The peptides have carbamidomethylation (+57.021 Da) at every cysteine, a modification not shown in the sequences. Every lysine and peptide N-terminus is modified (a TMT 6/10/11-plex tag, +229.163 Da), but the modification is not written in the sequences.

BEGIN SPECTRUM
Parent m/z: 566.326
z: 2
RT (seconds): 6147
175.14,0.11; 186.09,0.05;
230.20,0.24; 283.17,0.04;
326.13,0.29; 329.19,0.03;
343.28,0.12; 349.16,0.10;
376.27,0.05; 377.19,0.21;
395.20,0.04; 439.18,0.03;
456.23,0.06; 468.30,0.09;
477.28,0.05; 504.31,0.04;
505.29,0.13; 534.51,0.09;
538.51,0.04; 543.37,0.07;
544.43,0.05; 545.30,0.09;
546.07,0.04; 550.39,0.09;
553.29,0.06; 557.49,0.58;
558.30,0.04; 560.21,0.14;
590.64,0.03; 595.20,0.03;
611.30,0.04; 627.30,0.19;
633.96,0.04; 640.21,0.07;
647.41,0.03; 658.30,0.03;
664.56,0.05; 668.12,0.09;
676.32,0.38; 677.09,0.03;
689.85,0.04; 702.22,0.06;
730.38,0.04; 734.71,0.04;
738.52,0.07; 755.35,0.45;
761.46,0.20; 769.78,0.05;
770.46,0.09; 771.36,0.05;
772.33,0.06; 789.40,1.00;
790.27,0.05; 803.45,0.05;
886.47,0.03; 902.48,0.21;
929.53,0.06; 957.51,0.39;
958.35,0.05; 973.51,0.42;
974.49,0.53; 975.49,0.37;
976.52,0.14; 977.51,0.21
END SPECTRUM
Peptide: FQGNLPAR
Estimated probability: 99%
PTMs: only the fixed ones | Theoretical neutral mass: 1130.6399 Da | Matched intensity: 55% | Cleavages seen: 6 of 7 | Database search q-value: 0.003 | Source protein: 2-iminobutanoate/2-iminopropanoate deaminase (Rida, P52759) | Position in protein: 100-107 | Precursor neutral mass: 1130.637 Da | Peptide ends: one end was not made by the enzyme | Order not fixed by the main ion series: G3-N4
Ions assigned: {"175.14": "y1", "326.13": "y3-NH3", "343.28": "y3", "349.16": "a1", "377.19": "b1", "439.18": "y4-NH3", "456.23": "y4", "477.28": "a2", "505.29": "b2", "545.30": "b3-NH3", "553.29": "y5-NH3", "557.49": "precursor-H2O^2+", "627.30": "y6", "658.30": "b4-H2O", "676.32": "b4", "755.35": "y7", "761.46": "a5", "772.33": "b5-NH3", "789.40": "b5", "790.27": "b5 M+1", "886.47": "b6", "929.53": "a7", "957.51": "b7", "958.35": "b7 M+1"}

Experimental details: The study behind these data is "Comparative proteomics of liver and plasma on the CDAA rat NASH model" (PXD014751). Sample from Rattus norvegicus. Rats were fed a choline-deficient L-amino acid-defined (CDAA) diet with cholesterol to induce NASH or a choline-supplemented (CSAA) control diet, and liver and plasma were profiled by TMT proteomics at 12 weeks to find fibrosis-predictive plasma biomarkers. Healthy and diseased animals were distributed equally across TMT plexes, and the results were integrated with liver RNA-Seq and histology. Experimental condition: strain: Han Wistar (RjHan:WI); time: 12 weeks on diet; diet: CDAA and CSAA animals mixed in one TMT plex. Protease: trypsin. MS/MS on Orbitrap Fusion Lumos, fragmentation by CID. Fragment m/z values are accurate only to about 0.5.